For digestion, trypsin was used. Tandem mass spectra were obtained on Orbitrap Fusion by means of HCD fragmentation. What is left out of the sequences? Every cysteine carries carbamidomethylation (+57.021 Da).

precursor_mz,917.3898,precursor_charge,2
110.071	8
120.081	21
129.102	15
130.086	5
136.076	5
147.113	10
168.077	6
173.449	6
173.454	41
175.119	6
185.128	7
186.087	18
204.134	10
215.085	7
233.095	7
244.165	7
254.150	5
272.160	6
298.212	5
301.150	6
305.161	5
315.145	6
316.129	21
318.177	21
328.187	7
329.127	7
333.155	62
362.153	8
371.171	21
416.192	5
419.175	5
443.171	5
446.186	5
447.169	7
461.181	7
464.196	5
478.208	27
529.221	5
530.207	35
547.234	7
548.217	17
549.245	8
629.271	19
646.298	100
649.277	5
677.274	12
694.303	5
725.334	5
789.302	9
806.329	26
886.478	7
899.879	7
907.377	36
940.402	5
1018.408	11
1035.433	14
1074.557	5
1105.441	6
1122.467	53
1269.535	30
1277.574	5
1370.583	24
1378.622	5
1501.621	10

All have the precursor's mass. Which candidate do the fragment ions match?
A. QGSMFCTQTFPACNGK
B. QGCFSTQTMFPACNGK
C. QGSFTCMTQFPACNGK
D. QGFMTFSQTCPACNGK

D fits best. Counting the matched b and y ions gives 7 for A, 7 for B, 7 for C and 16 for D.

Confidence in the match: very high, 99%
Assignments:
147.113 → y1+
204.134 → y2+
318.177 → y3+
478.208 → y4+
549.245 → y5+
646.298 → y6+
806.329 → y7+
907.377 → y8+
1035.433 → y9+
1122.467 → y10+
1269.535 → y11+
1370.583 → y12+
1501.621 → y13+
186.087 → b2+
333.155 → b3+
464.196 → b4+
129.102 → y1-H2O+
130.086 → y1-NH3+
301.150 → y3-NH3+
461.181 → y4-NH3+
629.271 → y6-NH3+
789.302 → y7-NH3+
1018.408 → y9-NH3+
1105.441 → y10-NH3+
168.077 → b2-H2O+
315.145 → b3-H2O+
316.129 → b3-NH3+
446.186 → b4-H2O+
447.169 → b4-NH3+
547.234 → b5-H2O+
548.217 → b5-NH3+
694.303 → b6-H2O+
305.161 → a3+
215.085 → int. MT-H2O
233.095 → int. MT
329.127 → int. CPA
443.171 → int. PACN
120.081 → imm. F